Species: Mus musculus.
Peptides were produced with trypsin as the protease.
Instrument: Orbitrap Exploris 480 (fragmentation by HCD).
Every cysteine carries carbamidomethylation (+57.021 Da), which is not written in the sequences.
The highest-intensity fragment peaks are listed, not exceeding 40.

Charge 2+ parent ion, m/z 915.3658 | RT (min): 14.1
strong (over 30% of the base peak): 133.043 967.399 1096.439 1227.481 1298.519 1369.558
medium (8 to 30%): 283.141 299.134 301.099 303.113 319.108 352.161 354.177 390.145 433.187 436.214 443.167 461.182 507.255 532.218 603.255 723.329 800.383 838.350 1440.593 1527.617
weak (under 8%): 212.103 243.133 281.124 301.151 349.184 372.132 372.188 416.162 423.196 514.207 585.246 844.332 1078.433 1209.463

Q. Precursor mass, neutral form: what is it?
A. 1828.717 Da [(m/z − 1.00728) × 2].

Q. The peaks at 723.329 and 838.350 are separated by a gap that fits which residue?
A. Peak-to-peak difference 115.021; matches aspartate (D), residue mass 115.027.

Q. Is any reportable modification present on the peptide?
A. No, nothing to report.

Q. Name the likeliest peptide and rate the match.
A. AACSAAAMEEDSEASSSR 99%

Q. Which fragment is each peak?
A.
133.043: imm C(cam)
301.099: int ACS-H2O
301.151: int SAAA
303.113: b3
319.108: int ACS
349.184: y3
372.132: b4-H2O
390.145: b4
433.187: a5
436.214: y4
443.167: b5-H2O
461.182: b5
507.255: y5
514.207: b6-H2O
532.218: b6
585.246: b7-H2O
603.255: b7
723.329: y7
838.350: y8
844.332: y16²⁺
967.399: y9
1078.433: y10-H2O
1096.439: y10
1209.463: y11-H2O
1227.481: y11
1298.519: y12
1369.558: y13
1440.593: y14
1527.617: y15

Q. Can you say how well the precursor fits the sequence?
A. The error is -1.8 ppm relative to the theoretical m/z of 915.3675.

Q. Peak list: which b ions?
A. b3, b4, b5, b6 and b7.

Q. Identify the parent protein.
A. Ubiquitin-protein ligase E3A (Ube3a, O08759), residues 191 to 208.

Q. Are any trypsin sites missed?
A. No.